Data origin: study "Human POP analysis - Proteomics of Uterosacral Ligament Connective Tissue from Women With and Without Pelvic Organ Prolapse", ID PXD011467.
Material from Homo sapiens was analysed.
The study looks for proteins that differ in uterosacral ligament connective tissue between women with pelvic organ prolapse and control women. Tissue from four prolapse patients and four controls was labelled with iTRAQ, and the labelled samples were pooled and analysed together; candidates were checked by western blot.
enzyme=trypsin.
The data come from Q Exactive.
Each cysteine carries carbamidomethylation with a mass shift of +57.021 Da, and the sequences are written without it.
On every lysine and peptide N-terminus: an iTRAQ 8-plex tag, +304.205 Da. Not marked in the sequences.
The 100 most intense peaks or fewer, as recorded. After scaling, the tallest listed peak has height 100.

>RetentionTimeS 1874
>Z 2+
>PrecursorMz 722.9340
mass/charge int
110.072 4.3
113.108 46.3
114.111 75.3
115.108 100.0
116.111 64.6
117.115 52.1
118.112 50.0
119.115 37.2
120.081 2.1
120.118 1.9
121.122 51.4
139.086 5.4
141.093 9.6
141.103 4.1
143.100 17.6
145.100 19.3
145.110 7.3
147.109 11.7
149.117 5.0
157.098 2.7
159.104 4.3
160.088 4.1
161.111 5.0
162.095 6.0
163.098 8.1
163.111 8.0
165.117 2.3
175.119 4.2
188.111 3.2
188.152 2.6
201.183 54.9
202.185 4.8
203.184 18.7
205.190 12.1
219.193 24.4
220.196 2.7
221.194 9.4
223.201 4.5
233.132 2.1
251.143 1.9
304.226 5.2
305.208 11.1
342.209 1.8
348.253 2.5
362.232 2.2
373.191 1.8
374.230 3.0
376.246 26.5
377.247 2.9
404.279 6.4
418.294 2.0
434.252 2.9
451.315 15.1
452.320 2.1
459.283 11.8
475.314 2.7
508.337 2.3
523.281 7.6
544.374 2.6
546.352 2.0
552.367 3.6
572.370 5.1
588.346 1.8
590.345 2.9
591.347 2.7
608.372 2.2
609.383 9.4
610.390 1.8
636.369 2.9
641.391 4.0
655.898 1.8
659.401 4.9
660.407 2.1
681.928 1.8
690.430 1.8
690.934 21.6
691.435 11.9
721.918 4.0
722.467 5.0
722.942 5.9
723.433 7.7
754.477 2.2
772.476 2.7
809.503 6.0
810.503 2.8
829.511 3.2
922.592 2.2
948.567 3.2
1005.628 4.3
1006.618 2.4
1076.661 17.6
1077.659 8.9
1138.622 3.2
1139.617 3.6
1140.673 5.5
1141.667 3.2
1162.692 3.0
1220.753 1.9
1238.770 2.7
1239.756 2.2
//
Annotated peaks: 451.315 -> y1 +K | 552.367 -> y2 +T | 609.383 -> y3 +G | 809.503 -> y5 +SL | 922.592 -> y6 +L | 376.246 -> b1 +A | 523.281 -> b2 +M[+15.9949] | 636.369 -> b3 +L | 459.283 -> b2-CH4SO | 572.370 -> b3-CH4SO | 659.401 -> b4-CH4SO | 348.253 -> a1 | 608.372 -> a3 | 690.934 -> parent-CH4SO++ | 305.208 -> tag ion | 113.108 -> reporter | 114.111 -> reporter | 115.108 -> reporter | 116.111 -> reporter | 117.115 -> reporter | 118.112 -> reporter | 119.115 -> reporter | 120.118 -> reporter | 121.122 -> reporter | 377.247 -> b1 iso1 | 452.320 -> y1 iso1 | 610.390 -> y3 iso1 | 660.407 -> b4-CH4SO iso1 | 691.435 -> parent-CH4SO++ iso1 | 810.503 -> y5 iso1
Potential peptides:
  AM[+15.9949]LSLGTK | moderate